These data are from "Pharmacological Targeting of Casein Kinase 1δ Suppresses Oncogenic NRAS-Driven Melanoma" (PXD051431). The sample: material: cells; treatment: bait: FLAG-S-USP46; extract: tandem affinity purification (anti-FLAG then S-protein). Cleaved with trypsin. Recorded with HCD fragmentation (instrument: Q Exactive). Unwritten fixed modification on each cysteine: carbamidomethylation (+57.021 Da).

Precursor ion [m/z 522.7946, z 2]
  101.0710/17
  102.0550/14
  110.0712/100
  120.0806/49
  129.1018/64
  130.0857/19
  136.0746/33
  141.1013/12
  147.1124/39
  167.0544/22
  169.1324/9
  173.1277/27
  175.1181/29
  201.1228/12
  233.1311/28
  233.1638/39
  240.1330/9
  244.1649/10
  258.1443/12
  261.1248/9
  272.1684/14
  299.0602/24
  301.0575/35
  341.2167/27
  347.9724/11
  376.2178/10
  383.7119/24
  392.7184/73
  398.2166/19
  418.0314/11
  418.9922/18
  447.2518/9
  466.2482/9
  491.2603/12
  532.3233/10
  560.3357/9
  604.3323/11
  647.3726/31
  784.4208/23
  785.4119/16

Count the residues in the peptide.
9 residues.

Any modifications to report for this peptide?
No reportable modification.

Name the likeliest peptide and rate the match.
LFHSIATQK
Match confidence: 99%

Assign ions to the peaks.
110.0712 [immonium H], 392.7184 [y7++], 129.1018 [y1-H2O], 120.0806 [immonium F], 233.1638 [a2], 147.1124 [y1], 647.3726 [y6], 173.1277 [internal SI-CO], 383.7119 [y7-H2O++], 784.4208 [y7], 398.2166 [b3], 130.0857 [y1-NH3], 101.0710 [immonium Q], 201.1228 [internal SI], 258.1443 [y2-NH3], 376.2178 [y3], 560.3357 [y5], 466.2482 [y8++], 447.2518 [y4]

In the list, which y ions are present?
y1, y3, y4, y5, y6, y7 and y8.

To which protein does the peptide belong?
Ubiquitin carboxyl-terminal hydrolase 12 (USP12, O75317), residues 87 to 95; it is shared, with other genes numbering 1.

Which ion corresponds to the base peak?
The ion immonium H gives the peak at m/z 110.0712; it corresponds to the immonium ion of histidine.